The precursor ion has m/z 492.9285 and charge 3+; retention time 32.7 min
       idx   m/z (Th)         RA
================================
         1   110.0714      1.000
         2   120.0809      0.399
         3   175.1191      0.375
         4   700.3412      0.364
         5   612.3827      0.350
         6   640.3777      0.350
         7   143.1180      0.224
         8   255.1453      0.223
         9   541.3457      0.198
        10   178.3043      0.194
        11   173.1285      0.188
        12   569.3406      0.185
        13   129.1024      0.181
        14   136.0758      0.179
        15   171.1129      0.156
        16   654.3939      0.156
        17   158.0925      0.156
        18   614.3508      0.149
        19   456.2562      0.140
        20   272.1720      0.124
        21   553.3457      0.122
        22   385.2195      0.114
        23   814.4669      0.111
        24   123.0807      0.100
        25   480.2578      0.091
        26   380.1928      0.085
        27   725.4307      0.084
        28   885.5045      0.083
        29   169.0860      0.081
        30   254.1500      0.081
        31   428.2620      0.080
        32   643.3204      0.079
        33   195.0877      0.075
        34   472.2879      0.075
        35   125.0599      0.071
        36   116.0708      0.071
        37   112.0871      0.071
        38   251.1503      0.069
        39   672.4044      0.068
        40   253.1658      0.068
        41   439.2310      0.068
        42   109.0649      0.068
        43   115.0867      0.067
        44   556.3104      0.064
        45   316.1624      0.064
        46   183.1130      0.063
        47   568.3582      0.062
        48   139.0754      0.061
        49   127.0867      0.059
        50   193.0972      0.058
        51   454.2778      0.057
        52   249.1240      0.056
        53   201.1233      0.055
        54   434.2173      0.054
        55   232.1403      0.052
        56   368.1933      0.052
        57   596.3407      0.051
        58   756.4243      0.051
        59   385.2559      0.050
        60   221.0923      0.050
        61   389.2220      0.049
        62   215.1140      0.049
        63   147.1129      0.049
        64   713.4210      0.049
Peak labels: Imm-H at 110.0714; Imm-F at 120.0809; y_1 at 175.1191; y_6 at 700.3412; a_6 at 612.3827; b_6 at 640.3777; a_5 at 541.3457; b_5 at 569.3406; Imm-Y at 136.0758; y_1-NH3 at 158.0925; b_4 at 456.2562; b_3 at 385.2195; y_4 at 480.2578; a_4 at 428.2620; y_5 at 643.3204; internal HG at 195.0877; Imm-R-NH3 at 112.0871; b_2-NH3 at 253.1658; b_4-NH3 at 439.2310; y_3-NH3 at 316.1624; b_2-NH3²⁺ at 127.0867; internal GY-CO at 193.0972; internal FT at 249.1240; y_2 at 232.1403; b_3-NH3 at 368.1933; internal GY at 221.0923; b_7²⁺ at 389.2220; y_2-NH3 at 215.1140
Suggested sequence: IRDAIAHGYFTGR [0.99]
Mods: none
Elemental formula: C66H101N21O18
Precursor error: +0.2 ppm
Matched intensity: 58%
Cleavages seen: 9 of 12
Observed mass: 1475.764 Da

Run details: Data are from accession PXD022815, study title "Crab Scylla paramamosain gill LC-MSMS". Source species: Scylla paramamosain. Peptides were produced with trypsin as the protease. Fragmentation: HCD; instrument: Orbitrap Fusion Lumos.